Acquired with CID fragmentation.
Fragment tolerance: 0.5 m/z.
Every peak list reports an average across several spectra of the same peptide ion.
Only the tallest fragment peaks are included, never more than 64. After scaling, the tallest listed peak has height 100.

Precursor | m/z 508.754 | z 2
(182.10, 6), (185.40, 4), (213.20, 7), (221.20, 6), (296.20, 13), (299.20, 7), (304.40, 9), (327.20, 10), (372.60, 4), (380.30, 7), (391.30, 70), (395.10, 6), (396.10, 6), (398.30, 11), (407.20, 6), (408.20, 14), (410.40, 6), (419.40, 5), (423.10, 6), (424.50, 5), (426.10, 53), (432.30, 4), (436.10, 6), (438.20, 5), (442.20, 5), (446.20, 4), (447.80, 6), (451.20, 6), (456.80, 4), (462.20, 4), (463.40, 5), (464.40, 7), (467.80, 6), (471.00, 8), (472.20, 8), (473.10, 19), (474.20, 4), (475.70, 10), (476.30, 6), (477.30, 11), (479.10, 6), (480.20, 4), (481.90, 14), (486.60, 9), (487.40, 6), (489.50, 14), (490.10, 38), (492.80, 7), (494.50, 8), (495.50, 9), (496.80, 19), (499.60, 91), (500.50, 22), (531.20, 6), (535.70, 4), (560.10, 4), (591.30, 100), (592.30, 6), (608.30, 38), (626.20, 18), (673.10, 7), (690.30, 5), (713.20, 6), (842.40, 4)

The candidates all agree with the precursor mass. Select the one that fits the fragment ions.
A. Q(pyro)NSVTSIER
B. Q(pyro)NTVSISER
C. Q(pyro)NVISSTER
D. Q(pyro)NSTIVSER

Answer: B
b and y ions matched: 4 for A, 11 for B, 5 for C and 7 for D.

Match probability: 95%
Fragment ions:
296.20 → y(5)(2+)
299.20 → a(3)
304.40 → y(2)
327.20 → b(3)
391.30 → y(3)
398.30 → a(4)
408.20 → b(4)-H2O
426.10 → b(4)
499.60 → prec-H2O(2+)
591.30 → y(5)
592.30 → y(5) iso1
608.30 → b(6)-H2O
626.20 → b(6)
842.40 → b(8)